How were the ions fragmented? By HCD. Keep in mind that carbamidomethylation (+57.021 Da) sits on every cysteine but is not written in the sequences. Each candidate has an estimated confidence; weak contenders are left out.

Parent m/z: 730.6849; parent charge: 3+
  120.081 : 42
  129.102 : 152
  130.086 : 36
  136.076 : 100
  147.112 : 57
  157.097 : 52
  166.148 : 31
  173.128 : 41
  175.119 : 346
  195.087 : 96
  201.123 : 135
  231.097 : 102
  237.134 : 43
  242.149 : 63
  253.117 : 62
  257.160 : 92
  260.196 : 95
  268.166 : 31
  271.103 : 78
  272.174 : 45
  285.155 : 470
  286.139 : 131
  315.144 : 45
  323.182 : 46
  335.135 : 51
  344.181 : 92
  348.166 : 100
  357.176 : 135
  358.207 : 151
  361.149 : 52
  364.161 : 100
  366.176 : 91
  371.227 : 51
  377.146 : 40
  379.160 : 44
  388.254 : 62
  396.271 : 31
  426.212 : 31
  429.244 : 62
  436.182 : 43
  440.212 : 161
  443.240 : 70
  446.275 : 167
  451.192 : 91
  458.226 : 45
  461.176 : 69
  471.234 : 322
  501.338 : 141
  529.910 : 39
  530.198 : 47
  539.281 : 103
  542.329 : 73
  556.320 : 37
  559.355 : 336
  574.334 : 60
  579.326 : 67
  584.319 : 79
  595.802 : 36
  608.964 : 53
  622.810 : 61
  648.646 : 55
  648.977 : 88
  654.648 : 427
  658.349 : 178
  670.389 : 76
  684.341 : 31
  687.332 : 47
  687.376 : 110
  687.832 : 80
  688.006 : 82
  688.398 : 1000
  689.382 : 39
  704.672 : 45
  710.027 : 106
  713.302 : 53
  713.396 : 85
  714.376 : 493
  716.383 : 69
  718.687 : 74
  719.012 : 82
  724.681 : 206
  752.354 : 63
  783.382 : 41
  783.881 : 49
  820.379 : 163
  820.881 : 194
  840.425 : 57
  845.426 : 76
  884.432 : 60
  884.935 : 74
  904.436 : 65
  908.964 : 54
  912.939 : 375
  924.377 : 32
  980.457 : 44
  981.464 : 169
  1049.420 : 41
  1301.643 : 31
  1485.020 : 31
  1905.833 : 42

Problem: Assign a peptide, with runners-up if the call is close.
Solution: EVHGKHEERQDEHGFISR, 99%

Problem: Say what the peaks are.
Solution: 175.119 -> y1 +R, 579.326 -> y5, 716.383 -> y6 +H, 845.426 -> y7 +E, 622.810 -> y10(2+) +RQD, 687.332 -> y11(2+) +E, 820.379 -> y13(2+) +HE, 884.432 -> y14(2+) +K, 912.939 -> y15(2+) +G, 608.964 -> y15(3+), 981.464 -> y16(2+) +H, 654.648 -> y16(3+), 366.176 -> b3 +EVH, 358.207 -> y3-17, 904.436 -> y15-17(2+), 348.166 -> b3-18, 201.123 -> a2, 724.681 -> prec-18(3+), 323.182 -> int(HGK), 120.081 -> imm. F, 820.881 -> y13(2+) M+1, 884.935 -> y14(2+) M+1